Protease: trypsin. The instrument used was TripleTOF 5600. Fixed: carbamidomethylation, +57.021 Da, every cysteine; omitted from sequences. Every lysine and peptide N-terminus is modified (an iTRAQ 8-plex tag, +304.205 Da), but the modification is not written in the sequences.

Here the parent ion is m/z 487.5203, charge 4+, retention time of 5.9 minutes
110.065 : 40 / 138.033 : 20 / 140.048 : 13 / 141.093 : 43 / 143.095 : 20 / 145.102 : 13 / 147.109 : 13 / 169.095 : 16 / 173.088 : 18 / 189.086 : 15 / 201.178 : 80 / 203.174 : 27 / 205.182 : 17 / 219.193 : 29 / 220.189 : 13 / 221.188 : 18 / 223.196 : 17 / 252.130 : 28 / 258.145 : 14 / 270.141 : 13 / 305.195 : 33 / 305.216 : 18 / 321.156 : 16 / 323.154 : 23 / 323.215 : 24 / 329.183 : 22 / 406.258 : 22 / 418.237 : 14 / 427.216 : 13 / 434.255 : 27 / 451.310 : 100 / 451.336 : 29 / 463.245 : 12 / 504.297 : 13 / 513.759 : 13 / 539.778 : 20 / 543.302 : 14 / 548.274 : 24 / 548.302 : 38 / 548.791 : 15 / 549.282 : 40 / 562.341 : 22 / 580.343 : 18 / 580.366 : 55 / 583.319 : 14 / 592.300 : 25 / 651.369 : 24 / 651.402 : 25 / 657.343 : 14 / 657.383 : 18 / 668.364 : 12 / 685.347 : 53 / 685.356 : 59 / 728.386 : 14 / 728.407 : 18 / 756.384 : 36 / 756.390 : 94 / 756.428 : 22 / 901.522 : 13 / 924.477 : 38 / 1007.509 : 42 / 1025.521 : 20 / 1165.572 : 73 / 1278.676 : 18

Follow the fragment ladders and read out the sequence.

Precursor m/z = 487.5203, charge = 4+, neutral mass = 1946.052 Da.

y ions: C-terminus first, starting mass water plus a proton (19.018):
y1 451.310: +432.292 = K(+304.21)
y2 580.366: +129.056 = E
y3 651.402: +71.036 = A
From: last y ion; to: whole peptide (MH+); difference: 1295.66 = residues not identified by this step

b ladder, read from the N-terminal end, beginning with a proton (1.007):
b1 434.255: +433.248 = E with the terminal +304.21
b2 548.302: +114.047 = N
b3 685.356: +137.054 = H
b4 756.390: +71.034 = A
b6 924.477: +168.087 = a mass that would fit A + P
b7 1025.521: +101.044 = T

Across the two ladders, b 1025.521 to the complement of y 651.402: 271.14 = a mass that would fit D + R

These singly charged ions give only part of the sequence: ENHA(168.087 Da)T(271.14 Da)AEK.

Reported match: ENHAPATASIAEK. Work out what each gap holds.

The gap of 168.087 is PA, calculated 168.090.
The gap of 271.14 is ASI, calculated 271.153.
Its calculated mass is 1946.068 Da, and the precursor gives 1946.052.

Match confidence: near certain
Labelled peaks:
a1 406.26
b1 434.26
y1 451.31
b8-H2O++ 539.78
b2 548.30
b8++ 548.79
y2-H2O 562.34
y2 580.37
b9++ 592.30
y3 651.40
b3 685.36
b4 756.39
b6 924.48
b7-H2O 1007.51
b7 1025.52
b9-H2O 1165.57
b10-H2O 1278.68